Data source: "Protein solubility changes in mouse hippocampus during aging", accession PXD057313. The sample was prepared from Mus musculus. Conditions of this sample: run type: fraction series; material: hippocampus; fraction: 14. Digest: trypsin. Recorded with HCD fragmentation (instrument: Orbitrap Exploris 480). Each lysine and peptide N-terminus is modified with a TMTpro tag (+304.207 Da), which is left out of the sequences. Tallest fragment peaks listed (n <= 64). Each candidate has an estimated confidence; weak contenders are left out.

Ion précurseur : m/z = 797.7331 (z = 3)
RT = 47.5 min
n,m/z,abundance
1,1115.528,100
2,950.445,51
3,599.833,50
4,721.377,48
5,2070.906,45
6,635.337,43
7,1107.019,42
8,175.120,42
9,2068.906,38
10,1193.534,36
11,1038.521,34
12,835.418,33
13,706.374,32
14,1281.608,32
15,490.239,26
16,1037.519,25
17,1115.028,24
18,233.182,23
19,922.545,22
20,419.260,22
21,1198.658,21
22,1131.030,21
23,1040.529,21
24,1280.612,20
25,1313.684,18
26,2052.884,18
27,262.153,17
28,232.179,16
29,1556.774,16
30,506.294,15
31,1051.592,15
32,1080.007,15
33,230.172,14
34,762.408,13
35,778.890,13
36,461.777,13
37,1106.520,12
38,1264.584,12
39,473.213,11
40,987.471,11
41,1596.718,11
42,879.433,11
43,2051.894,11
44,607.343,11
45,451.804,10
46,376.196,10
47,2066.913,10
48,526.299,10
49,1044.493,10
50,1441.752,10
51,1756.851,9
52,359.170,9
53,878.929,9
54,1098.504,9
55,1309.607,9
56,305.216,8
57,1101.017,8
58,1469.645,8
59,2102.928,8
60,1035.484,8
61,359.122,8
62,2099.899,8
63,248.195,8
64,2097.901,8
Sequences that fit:
* NSEAEDQDFEKNNSR (prob. 99%)
Elemental formula: C86[13C]14H157N25[15N]4O38
Monoisotopic mass: 2390.1595 Da
Error: +7.5 ppm
Cleavages seen: 14 of 14
From protein: Elongin-A (Eloa, Q8CB77)
Protein positions: 81-95
Organism: Mus musculus
Measured neutral mass: 2390.177 Da
Stretches of unproven order: none
Annotated peaks: 175.120 -> y(1), 262.153 -> y(2), 305.216 -> intact tag, 359.122 -> int. DQD, 359.170 -> y(3)-NH3, 376.196 -> y(3), 419.260 -> b(1), 461.777 -> y(5)^2, 473.213 -> y(4)-NH3, 490.239 -> y(4), 506.294 -> b(2), 526.299 -> y(6)^2, 599.833 -> y(7)^2, 607.343 -> a(3), 635.337 -> b(3), 706.374 -> b(4), 721.377 -> y(9)^2, 778.890 -> y(10)^2, 835.418 -> b(5), 878.929 -> y(12)^2, 879.433 -> y(12)^2 isotope, 922.545 -> y(5), 950.445 -> b(6), 1051.592 -> y(6), 1193.534 -> b(8), 1198.658 -> y(7), 1313.684 -> y(8), 1441.752 -> y(9), 1469.645 -> b(10), 1556.774 -> y(10), 1756.851 -> y(12)